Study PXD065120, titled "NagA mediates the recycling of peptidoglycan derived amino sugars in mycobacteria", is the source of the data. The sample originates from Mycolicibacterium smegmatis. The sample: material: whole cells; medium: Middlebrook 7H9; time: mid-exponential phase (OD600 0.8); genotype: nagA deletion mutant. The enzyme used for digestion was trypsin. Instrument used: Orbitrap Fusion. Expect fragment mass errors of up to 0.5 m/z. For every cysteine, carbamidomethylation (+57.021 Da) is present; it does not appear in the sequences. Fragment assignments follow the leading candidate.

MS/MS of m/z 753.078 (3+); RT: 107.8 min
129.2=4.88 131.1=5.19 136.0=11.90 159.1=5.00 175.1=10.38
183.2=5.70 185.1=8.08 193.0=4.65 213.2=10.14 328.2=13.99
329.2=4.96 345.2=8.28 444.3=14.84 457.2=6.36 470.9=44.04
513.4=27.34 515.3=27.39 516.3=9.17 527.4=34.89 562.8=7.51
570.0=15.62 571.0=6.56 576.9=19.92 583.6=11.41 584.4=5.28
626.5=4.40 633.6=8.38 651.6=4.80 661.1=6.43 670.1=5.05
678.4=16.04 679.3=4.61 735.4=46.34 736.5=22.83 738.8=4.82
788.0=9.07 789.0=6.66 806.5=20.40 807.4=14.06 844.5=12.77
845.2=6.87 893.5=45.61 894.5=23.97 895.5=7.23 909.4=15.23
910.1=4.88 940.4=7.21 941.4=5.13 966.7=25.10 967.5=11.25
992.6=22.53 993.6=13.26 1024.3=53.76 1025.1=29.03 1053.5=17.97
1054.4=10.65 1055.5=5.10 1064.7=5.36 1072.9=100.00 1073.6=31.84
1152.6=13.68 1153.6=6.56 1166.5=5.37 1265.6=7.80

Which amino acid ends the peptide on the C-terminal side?
Residue: arginine (R).

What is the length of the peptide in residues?
21 residues in total.

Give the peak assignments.
175.1 = y1; 345.2 = y3; 444.3 = y4; 515.3 = y5; 678.4 = y6; 735.4 = y7; 806.5 = y8; 893.5 = y9; 992.6 = y10; 788.0 = y15(2+); 844.5 = y16(2+); 909.4 = y17(2+); 966.7 = y18(2+); 1024.3 = y19(2+); 1072.9 = y20(2+); 1053.5 = b9; 527.4 = b9(2+); 1166.5 = b10; 1265.6 = b11; 633.6 = b11(2+); 328.2 = y3-NH3; 183.2 = a2; 136.0 = imm Y; 516.3 = y5 13C; 679.3 = y6 13C; 736.5 = y7 13C; 894.5 = y9 13C; 993.6 = y10 13C; 1054.4 = b9 13C

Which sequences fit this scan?
IPDDEIVRDLVVSAGYAVLGR 99%

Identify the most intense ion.
m/z 1072.9 corresponds to y20(2+), i.e. the last 20 residues (PDDEIVRDLVVSAGYAVLGR), charge 2+.

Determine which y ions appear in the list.
y1, y3, y4, y5, y6, y7, y8, y9, y10, y15, y16, y17, y18, y19 and y20.